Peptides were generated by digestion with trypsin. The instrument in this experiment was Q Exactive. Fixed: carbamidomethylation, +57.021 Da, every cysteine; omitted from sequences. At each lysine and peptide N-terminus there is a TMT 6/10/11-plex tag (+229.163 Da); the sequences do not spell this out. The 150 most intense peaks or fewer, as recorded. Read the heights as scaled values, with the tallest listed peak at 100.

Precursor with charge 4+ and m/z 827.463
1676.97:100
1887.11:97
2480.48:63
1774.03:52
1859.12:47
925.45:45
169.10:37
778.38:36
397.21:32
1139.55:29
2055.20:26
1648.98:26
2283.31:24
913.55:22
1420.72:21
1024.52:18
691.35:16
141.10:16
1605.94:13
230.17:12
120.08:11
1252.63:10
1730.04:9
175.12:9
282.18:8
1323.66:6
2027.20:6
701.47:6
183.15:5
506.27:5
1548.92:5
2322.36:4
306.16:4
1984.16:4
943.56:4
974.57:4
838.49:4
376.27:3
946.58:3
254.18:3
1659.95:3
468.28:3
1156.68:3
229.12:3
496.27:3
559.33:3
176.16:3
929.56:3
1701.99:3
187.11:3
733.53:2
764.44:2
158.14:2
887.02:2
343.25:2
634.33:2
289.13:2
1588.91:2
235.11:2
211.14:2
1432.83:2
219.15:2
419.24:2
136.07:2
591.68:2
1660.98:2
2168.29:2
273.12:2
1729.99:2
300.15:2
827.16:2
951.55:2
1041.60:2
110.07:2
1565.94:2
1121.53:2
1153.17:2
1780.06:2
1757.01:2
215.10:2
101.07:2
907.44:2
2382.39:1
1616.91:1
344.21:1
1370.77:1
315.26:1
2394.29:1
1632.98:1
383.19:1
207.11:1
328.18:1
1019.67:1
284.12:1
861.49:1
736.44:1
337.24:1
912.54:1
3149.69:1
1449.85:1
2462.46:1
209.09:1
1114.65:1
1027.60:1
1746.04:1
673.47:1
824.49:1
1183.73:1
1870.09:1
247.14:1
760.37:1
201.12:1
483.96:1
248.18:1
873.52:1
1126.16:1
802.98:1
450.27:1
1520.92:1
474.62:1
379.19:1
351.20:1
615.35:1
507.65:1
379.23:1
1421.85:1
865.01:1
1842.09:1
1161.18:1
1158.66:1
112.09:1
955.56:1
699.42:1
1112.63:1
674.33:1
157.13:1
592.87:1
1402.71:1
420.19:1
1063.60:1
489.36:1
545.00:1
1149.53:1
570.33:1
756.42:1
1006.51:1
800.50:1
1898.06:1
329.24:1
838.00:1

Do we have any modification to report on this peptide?
No reportable modification.

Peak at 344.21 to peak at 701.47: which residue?
The residue matching the gap of 357.26 is lysine (K) with a TMT 6/10/11-plex tag, residue mass 357.26.

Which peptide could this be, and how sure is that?
NKPDSRPPVVGAPIPAIDVFSGQSIMR (99%)

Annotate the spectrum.
1676.97 is b12 | 1887.11 is b14 | 1774.03 is b13 | 1859.12 is a14 | 925.45 is y8 | 169.10 is int AP | 778.38 is y7 | 397.21 is int PAID | 1139.55 is y10 | 2055.20 is b16 | 1648.98 is a12 | 2283.31 is b18 | 913.55 is b4 | 1420.72 is y13 | 1024.52 is y9 | 691.35 is y6 | 141.10 is int AP-CO | 1605.94 is b11 | 230.17 is intact tag | 120.08 is Imm-F | 1252.63 is y11 | 175.12 is y1 | 282.18 is int API | 1323.66 is y12 | 2027.20 is a16 | 701.47 is b2 | 183.15 is int PI-CO | 506.27 is y4 | 1548.92 is b10 | 306.16 is y2 | 1984.16 is b15 | 1659.95 is b12-NH3 | 1156.68 is b6 | 229.12 is int ID | 496.27 is int PAIDV | 187.11 is int DV-CO | 634.33 is y5 | 289.13 is y2-NH3 | 1588.91 is b11-NH3 | 235.11 is int FS | 211.14 is int PI | 1432.83 is b9-NH3 | 219.15 is int VF-CO | 419.24 is y3 | 2168.29 is b17 | 273.12 is int SGQ | 300.15 is int AID | 1121.53 is y10-H2O | 1757.01 is b13-NH3 | 215.10 is int DV | 101.07 is Imm-Q | 907.44 is y8-H2O | 2382.39 is b19 | 344.21 is b1 | 2394.29 is y23 | 207.11 is int FS-CO | 328.18 is int IDV | 1449.85 is b9 | 1746.04 is a13 | 673.47 is a2 | 1870.09 is b14-NH3 | 247.14 is int VF | 760.37 is y7-H2O | 201.12 is int SI | 483.96 is b9+++ | 450.27 is int PPVVG | 1520.92 is a10 | 379.23 is int APIP | 1421.85 is a9 | 112.09 is Imm-R-NH3 | 674.33 is y6-NH3 | 1402.71 is y13-H2O | 420.19 is int FSGQ | 570.33 is b6-NH3++ | 1006.51 is y9-H2O